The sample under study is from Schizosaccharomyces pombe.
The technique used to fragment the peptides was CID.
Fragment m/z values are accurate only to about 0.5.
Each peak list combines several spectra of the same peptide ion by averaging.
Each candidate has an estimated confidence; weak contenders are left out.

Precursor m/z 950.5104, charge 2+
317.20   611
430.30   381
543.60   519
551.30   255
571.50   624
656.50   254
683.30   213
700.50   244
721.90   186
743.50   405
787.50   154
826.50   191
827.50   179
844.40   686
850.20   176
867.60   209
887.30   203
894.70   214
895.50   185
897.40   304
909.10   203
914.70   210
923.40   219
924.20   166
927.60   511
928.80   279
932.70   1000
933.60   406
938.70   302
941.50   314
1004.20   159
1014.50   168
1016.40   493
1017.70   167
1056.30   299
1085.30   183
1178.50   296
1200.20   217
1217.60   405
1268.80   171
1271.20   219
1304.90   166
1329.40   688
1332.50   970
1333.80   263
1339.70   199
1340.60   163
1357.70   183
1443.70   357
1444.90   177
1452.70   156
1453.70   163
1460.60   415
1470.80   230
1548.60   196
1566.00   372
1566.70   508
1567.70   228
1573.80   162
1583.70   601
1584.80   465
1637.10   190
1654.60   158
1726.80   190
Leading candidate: LVNLQDSNGDTSLLIAAR - confident
Modifications: none
Chemical formula: C80H138N24O29
Calculated mass: 1899.0062 Da
Explained intensity: 44%
Cleavages seen: 12 of 17
Protein: Cell division cycle-related protein res2/pct1 (res2, P41412)
Protein positions: 361-378
Protein's organism: Schizosaccharomyces pombe
Residues whose order the peaks leave open: L1-N3, S7-N8, G9-D10, A17-R18
Matched peaks: y13 1332.50 | y8 844.40 | y3 317.20 | b15 1583.70 | y10 1016.40 | b15 13C 1584.80 | y14 1460.60 | y7 743.50 | y12 1217.60 | y4 430.30 | parent-H2O(2+) 941.50 | b10 1056.30 | b5-NH3 551.30 | y6 656.50 | b14 1470.80 | b9-H2O 923.40 | b6 683.30 | b13-H2O 1339.70 | y8-H2O 826.50 | y14-H2O(2+) 721.90 | b13 1357.70 | b14-NH3 1453.70 | y15 1573.80 | b16 1654.60 | b14-H2O 1452.70 | y15(2+) 787.50